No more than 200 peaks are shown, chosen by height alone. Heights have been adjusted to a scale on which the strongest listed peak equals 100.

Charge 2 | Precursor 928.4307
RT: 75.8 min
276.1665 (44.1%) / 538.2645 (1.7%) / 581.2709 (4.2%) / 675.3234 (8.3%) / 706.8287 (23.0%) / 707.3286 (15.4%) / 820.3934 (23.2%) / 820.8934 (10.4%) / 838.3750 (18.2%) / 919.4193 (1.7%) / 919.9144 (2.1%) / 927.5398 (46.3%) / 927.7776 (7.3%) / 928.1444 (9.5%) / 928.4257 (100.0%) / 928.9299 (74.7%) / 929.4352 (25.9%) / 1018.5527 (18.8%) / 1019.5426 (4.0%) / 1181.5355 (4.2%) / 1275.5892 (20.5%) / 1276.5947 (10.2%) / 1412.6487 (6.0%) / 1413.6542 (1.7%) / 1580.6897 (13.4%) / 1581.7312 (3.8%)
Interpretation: TDAGVHGC[+57.0215]GQVVHFDTR
Confidence: 0.90
Modifications: carbamidomethylation on C8 | Elemental formula: C77H118N26O26S | Precursor error: +2.0 ppm | Share of listed intensity explained: 78% | From protein: tRNA pseudouridine synthase A (truA, A0A140FW51) | Protein positions: 69-85 | Protein's organism: Pseudomonas putida
Interpreted peaks: y2 276.1665, y4 538.2645, b6 581.2709, y5 675.3234, y12++ 706.8287, y12++ M+1 707.3286, y15++ 820.3934, y15++ M+1 820.8934, prec-H2O++ 919.4193, prec-H2O++ M+1 919.9144, prec++ 928.4257, prec++ M+1 928.9299, prec++ M+2 929.4352, b12 1181.5355, y11 1275.5892, y11 M+1 1276.5947, y12 1412.6487, y12 M+1 1413.6542, b15 1580.6897

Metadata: Sample species: Pseudomonas putida KT2440. Conditions of this sample: strain: PaW85 (KT2440 isogenic); material: whole cells; genotype: wild type; medium: M9 glucose + casamino acids; time: mid-log phase. Proteins were subjected to digestion with trypsin. The mass spectrometer used for acquisition was LTQ Orbitrap XL.